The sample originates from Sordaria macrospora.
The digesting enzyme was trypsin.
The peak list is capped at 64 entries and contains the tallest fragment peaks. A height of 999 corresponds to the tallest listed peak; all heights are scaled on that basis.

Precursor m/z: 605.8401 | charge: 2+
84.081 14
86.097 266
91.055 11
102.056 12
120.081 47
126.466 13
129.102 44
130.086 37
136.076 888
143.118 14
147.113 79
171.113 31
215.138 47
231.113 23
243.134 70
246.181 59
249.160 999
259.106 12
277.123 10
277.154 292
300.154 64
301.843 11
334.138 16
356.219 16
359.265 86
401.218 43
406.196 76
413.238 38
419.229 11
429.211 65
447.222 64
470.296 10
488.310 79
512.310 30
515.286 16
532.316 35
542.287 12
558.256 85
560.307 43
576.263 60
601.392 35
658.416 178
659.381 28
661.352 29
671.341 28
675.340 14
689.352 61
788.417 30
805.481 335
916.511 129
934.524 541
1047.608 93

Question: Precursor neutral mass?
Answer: Mass (neutral) 1209.666 Da, computed as (m/z − 1.00728) × 2.

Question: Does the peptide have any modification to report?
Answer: No, none to report.

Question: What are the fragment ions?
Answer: Imm-K-NH3 (84.08), Imm-L/I (86.10), Imm-E (102.06), Imm-F (120.08), y1-H2O (129.10), y1-NH3 (130.09), Imm-Y (136.08), GL-CO internal (143.12), y1 (147.11), GL internal (171.11), LE-CO internal (215.14), LE internal (243.13), y2 (246.18), a2 (249.16), b2 (277.15), GLE internal (300.15), EFG internal (334.14), LEL internal (356.22), y3 (359.27), b3 (406.20), GLEL internal (413.24), LEFG internal (447.22), y4-H2O (470.30), y4 (488.31), y5 (601.39), y6 (658.42), y7 (805.48), y8-H2O (916.51), y8 (934.52), y9 (1047.61)

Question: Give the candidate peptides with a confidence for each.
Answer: YLEFGLELVK 99%